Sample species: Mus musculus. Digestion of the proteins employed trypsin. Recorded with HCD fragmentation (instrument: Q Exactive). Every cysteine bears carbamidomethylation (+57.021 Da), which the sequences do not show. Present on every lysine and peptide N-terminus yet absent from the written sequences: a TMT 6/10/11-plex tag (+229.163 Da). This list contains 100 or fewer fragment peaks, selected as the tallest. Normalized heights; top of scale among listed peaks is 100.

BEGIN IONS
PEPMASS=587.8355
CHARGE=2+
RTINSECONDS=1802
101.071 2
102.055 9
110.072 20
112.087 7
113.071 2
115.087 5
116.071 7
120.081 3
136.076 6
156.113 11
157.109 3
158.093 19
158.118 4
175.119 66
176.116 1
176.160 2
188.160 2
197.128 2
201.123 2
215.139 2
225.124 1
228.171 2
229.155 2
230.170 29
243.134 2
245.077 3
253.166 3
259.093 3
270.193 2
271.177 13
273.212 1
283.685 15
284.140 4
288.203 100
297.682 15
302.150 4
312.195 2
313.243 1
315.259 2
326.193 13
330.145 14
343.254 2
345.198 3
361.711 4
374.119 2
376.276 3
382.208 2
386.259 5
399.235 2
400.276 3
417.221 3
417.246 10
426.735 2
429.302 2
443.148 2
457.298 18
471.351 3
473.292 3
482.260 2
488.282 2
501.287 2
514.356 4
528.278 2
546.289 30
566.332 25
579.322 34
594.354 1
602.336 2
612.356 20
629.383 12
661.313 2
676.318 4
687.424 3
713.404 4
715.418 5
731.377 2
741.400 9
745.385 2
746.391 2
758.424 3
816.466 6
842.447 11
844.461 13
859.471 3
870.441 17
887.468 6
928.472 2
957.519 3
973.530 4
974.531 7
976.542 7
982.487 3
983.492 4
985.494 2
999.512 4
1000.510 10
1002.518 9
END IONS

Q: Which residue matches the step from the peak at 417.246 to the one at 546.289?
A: Gap 129.043: glutamate (E), residue mass 129.043.

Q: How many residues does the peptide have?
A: 8 residues long.

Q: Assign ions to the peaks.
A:
101.071: Q immonium
102.055: E immonium
112.087: R-NH3 immonium
157.109: y1-H2O+
158.093: y1-NH3+
175.119: y1+
215.139: internal EL-CO
225.124: internal EL-H2O
230.170: intact tag
243.134: internal EL
259.093: internal EE
270.193: y2-H2O+
271.177: y2-NH3+
288.203: y2+
315.259: a1+
343.254: b1+
399.235: y3-H2O+
417.246: y3+
528.278: y4-H2O+
546.289: y4+
579.322: prec-NH3++
612.356: b4-NH3+
629.383: b4+
741.400: b5-NH3+
745.385: y6+
758.424: b5+
859.471: a6+
870.441: b6-NH3+
887.468: b6+

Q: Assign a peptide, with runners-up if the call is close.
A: LSQAEELR [confident, 99%]

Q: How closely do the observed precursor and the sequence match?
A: A theoretical m/z of 587.8351 puts the error at +0.7 ppm.

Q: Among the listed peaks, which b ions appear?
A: b1, b4, b5 and b6.

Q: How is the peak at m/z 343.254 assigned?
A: The m/z 343.254 peak is b1+, meaning the first residue (L), charge 1+.